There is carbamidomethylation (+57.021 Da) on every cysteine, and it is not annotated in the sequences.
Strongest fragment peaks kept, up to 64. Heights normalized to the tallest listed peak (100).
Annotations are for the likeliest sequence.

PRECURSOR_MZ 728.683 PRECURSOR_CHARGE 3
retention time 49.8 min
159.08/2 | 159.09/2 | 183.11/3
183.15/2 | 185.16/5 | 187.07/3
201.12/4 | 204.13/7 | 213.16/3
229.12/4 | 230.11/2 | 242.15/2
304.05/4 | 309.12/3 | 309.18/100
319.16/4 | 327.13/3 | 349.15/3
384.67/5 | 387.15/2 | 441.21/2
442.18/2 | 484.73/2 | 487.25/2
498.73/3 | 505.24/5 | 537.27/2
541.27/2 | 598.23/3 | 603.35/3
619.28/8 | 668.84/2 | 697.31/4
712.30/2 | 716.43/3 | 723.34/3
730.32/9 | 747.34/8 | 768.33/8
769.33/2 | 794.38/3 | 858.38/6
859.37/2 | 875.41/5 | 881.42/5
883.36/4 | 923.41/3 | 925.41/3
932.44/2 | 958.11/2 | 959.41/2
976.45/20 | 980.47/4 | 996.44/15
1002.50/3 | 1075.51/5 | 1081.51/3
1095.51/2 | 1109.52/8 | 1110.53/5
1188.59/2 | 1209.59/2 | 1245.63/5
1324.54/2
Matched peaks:
  204.13 y(2) +GK
  319.16 y(3) +D
  505.24 y(4) +W
  619.28 y(5) +N
  747.34 y(6) +Q
  875.41 y(7) +Q
  976.45 y(8) +T
  1075.51 y(9) +V
  1188.59 y(10) +L
  229.12 b(2) +ID
  925.41 b(8)
  996.44 b(9) +A
  498.73 b(9)²⁺
  1109.52 b(10) +L
  730.32 y(6)-NH3
  858.38 y(7)-NH3
  959.41 y(8)-NH3
  201.12 a(2)
  598.23 internal-PM[+15.9949]THD
  159.09 W immonium
Best hit: IDPM[+15.9949]THDVALVTQQNWDGK
Conf.: 99%
PTMs: oxidation on M4
Molecular formula: C94H146N26O32S
Monoisotopic mass: 2183.0317 Da
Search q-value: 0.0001
Protein match: Thioredoxin, putative (TGME49_209950, A0A125YN61)
Residues: 28-46
Species: Toxoplasma gondii
Order taken from the database: I1-D2, P3-V8, G18-K19

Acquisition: Sample organism: Toxoplasma gondii. The protease used was trypsin. MS instrument: Q Exactive HF.